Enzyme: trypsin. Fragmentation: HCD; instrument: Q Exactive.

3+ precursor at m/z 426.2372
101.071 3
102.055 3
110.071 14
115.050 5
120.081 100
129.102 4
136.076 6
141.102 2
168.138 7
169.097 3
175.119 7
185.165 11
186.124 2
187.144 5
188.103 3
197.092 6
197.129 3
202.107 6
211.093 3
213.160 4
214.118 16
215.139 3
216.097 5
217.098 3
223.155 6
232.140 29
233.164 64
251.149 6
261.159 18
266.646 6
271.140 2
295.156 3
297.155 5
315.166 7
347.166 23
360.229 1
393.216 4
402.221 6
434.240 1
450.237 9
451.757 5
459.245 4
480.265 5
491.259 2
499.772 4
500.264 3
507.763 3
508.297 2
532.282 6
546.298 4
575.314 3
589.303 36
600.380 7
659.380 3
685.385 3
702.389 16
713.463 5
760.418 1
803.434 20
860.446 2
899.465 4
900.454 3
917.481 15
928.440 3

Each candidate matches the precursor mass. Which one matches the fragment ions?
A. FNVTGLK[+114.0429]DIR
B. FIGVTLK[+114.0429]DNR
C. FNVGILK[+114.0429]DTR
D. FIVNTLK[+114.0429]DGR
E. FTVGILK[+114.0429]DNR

D, peptide FIVNTLK[+114.0429]DGR. For the b and y ions, the match counts are 2 for A, 4 for B, 2 for C, 13 for D and 1 for E.

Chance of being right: 99%
Peaks accounted for: 120.08 imm F | 175.12 y1+ | 185.17 internal-IV-CO | 186.12 internal-VN-CO | 187.14 internal-TL-CO | 188.10 internal-NT-CO | 197.13 internal-TL-H2O | 213.16 internal-IV | 214.12 internal-VN | 215.14 internal-TL | 216.10 internal-NT | 232.14 y2+ | 233.16 a2+ | 261.16 b2+ | 295.16 y4++ | 297.16 internal-VNT-H2O | 315.17 internal-VNT | 347.17 y3+ | 360.23 b3+ | 393.22 y6-H2O++ | 402.22 y6++ | 450.24 y7-H2O++ | 459.25 y7++ | 499.77 y8-H2O++ | 500.26 y8-NH3++ | 575.31 b5+ | 589.30 y4+ | 702.39 y5+ | 803.43 y6+ | 899.47 y7-H2O+ | 900.45 y7-NH3+ | 917.48 y7+